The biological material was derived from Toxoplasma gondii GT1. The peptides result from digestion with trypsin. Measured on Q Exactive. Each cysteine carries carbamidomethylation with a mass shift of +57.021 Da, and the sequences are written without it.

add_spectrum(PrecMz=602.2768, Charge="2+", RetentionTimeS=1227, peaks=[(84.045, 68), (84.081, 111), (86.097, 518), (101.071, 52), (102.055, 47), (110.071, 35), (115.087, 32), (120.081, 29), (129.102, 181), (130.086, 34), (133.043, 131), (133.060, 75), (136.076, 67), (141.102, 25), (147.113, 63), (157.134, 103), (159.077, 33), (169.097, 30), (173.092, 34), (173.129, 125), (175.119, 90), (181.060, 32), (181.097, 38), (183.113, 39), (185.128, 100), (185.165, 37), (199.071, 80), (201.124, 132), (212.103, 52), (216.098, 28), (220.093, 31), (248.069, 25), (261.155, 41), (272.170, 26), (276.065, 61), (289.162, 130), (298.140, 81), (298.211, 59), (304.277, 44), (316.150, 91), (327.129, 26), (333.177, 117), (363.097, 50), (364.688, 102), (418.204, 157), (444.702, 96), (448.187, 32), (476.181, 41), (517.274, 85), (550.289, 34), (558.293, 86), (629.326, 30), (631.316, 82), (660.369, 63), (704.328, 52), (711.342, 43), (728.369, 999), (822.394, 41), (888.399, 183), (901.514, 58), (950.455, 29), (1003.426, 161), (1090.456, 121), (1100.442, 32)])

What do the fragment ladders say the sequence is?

The precursor's neutral mass is 1202.539 Da, given m/z 602.2768 and charge 2+.

y series, C-terminal residue first, counted from water plus a proton (19.018):
y1 175.119: +156.101 = R
y(n) 289.162: +114.043 = tentatively N, or G + G
y(n) 418.204: +129.042 = E
y(n) 517.274: +99.070 = V
y(n) 631.316: +114.042 = N
y(n) 728.369: +97.053 = P
y(n) 888.399: +160.030 = C(+57.02)
y(n) 1003.426: +115.027 = D
y(n) 1090.456: +87.030 = S
MH+ - last y ion: 113.09 = L/I

b ladder from the N-terminus, baseline proton = 1.007:
b2 201.124: +200.117 = maybe L/I + S, or T + V; order not shown
b3 316.150: +115.026 = D
b4 476.181: +160.031 = C(+57.02)

So far the sequence reads LSDCPNVE[114.043 Da]R, with masses in place of the unread parts. I and L are not distinguished.

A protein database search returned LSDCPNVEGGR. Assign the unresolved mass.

GG accounts for the 114.043 gap (calc. 114.043).
Its calculated mass is 1202.535 Da, and the precursor gives 1202.539.

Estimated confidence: very high, 99%
Fragment annotation:
| m/z | ion |
|---|---|
| 84.045 | imm(E-H2O) |
| 86.097 | imm(L/I) |
| 102.055 | imm(E) |
| 133.043 | imm(C(cam)) |
| 173.129 | a2 |
| 175.119 | y1 |
| 183.113 | b2-H2O |
| 201.124 | b2 |
| 212.103 | internal PN |
| 248.069 | internal DC-CO |
| 276.065 | internal DC |
| 289.162 | y3 |
| 298.140 | b3-H2O |
| 316.150 | b3 |
| 363.097 | internal SDC |
| 364.688 | y7++ |
| 418.204 | y4 |
| 444.702 | y8++ |
| 448.187 | a4 |
| 476.181 | b4 |
| 517.274 | y5 |
| 631.316 | y6 |
| 711.342 | y7-NH3 |
| 728.369 | y7 |
| 888.399 | y8 |
| 1003.426 | y9 |
| 1090.456 | y10 |